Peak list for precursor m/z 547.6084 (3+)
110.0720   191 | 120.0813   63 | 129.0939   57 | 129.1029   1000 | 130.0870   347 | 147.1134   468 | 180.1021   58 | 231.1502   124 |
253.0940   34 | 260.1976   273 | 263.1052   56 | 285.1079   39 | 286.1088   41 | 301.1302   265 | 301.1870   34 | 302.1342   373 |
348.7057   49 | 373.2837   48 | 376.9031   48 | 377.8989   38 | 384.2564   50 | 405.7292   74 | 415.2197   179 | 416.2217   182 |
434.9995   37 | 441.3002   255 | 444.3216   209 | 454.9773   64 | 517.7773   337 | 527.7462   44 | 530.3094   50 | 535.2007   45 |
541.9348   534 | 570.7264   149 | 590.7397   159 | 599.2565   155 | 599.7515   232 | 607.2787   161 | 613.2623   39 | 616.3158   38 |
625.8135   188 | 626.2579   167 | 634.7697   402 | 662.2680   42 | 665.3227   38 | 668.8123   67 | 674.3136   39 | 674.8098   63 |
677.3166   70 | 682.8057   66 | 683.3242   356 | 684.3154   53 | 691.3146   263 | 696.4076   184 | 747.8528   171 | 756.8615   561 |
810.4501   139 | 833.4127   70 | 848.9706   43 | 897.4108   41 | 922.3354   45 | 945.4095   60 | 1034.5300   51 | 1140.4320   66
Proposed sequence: KFDTN(deam)SHNHDALLK
ID confidence: 99%
Modifications: deamidation on N5; Elemental formula: C71H109N21O24; Calculated mass: 1639.7954 Da; Precursor mass error: +4.8 ppm; Share of listed intensity explained: 70%; Bond coverage: 10 of 13; Order not shown by the fragments: T4-N5, S6-H7, H9-D10
Marked peaks: Imm-H 110.0720, Imm-F 120.0813, y1-H2O 129.1029, y1-NH3 130.0870, y1 147.1134, internal HD 253.0940, y2 260.1976, internal FD 263.1052, y6++ 348.7057, y3 373.2837, y7++ 405.7292, y4 444.3216, y9++ 517.7773, parent-NH3+++ 541.9348, b10-NH3++ 590.7397, b10++ 599.2565, b5 607.2787, y11++ 625.8135, b11-NH3++ 626.2579, b11++ 634.7697, y12-H2O++ 674.3136, y12-NH3++ 674.8098, b12-NH3++ 682.8057, y12++ 683.3242, b12++ 691.3146, y6 696.4076, b13++ 747.8528, y13++ 756.8615, y7 810.4501, b8 945.4095, y9 1034.5300

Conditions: Sample species: Homo sapiens. Dissociation method: HCD.